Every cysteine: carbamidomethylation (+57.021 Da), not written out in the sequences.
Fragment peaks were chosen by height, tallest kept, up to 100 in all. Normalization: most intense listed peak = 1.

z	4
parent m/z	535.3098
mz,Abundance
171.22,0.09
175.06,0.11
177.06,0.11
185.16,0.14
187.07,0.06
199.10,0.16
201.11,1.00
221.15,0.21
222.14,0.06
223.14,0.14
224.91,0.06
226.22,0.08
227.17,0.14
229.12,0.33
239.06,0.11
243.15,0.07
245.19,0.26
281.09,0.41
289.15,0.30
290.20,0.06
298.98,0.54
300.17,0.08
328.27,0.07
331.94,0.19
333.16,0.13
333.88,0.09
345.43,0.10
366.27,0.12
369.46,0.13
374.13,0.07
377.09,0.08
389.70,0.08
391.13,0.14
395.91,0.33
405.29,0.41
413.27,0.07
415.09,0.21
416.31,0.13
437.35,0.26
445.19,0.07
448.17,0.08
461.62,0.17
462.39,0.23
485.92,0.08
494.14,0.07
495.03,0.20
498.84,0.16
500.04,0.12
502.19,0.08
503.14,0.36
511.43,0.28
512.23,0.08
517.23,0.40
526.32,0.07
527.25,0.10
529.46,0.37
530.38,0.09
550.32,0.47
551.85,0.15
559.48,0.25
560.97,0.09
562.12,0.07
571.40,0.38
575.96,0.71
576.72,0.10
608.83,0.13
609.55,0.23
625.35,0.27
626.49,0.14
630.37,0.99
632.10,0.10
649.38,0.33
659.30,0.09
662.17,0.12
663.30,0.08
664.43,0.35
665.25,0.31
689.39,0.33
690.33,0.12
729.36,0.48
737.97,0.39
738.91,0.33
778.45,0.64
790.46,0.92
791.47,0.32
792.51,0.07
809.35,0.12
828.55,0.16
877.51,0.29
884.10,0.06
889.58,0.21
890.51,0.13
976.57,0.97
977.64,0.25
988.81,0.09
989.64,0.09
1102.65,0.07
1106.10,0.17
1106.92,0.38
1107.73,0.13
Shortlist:
#1 FPKLHDAIVEVVTCLLRK (0.99)
Modified residues: only the fixed ones
Elemental formula: C98H164N26O25S
Calculated monoisotopic mass: 2137.2082 Da
Explained intensity: 28%
Protein match: Dynamin-1-like protein (DNM1L, O00429)
Position in protein: 457-474
Organism: Homo sapiens
Ions assigned: 187.07 (b3++); 227.17 (b2-H2O); 245.19 (b2); 395.91 (y6++); 405.29 (b7++); 445.19 (y7++); 495.03 (y8++); 511.43 (b9++ or y4-H2O); 529.46 (y4); 530.38 (y4 13C); 551.85 (y14+++); 559.48 (y9++); 575.96 (b10++); 608.83 (y10++); 625.35 (b11++); 664.43 (y17+++); 689.39 (y5); 690.33 (y5 13C); 790.46 (y6); 791.47 (y6 13C); 809.35 (b7); 889.58 (y7); 890.51 (y7 13C)

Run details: The sample is from Homo sapiens. Conditions of this sample: material: purified recombinant Drp1 protein; extract: in-gel trypsin digest. Data acquired on Orbitrap Fusion. Fragments were measured at unit resolution, so match them within 0.5 m/z.